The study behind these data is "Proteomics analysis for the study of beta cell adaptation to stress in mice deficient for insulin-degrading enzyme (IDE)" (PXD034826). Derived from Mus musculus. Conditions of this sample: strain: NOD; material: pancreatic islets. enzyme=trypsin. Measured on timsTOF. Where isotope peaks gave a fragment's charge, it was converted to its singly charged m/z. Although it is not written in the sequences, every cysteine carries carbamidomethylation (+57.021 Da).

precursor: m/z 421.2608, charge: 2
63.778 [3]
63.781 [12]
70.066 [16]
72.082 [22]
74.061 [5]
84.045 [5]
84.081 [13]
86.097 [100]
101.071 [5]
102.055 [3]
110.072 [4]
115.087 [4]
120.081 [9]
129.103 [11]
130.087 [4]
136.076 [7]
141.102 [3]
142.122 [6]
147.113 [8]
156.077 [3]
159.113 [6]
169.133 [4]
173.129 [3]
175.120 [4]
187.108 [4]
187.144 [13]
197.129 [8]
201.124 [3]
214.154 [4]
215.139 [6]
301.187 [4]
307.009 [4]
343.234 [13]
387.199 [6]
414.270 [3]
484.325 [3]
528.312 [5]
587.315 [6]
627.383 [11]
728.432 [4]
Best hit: LTVNAPVK
Estimated confidence: 99%
Modifications: none
Elemental formula: C38H68N10O11
Error: +0.2 ppm
Intensity explained: 70%
From protein: A-kinase anchor protein SPHKAP (Sphkap, Q6NSW3)
Protein's organism: Mus musculus
Precursor neutral mass: 840.507 Da
Fragment annotation: 70.066 (immonium P); 72.082 (immonium V); 74.061 (immonium T); 84.081 (immonium K-NH3); 86.097 (immonium L/I); 129.103 (y1-H2O+); 130.087 (y1-NH3+); 147.113 (y1+); 173.129 (TV-CO internal); 187.144 (a2+); 197.129 (b2-H2O+); 201.124 (TV internal); 215.139 (b2+); 343.234 (y3+); 414.270 (y4+); 528.312 (y5+); 627.383 (y6+); 728.432 (y7+)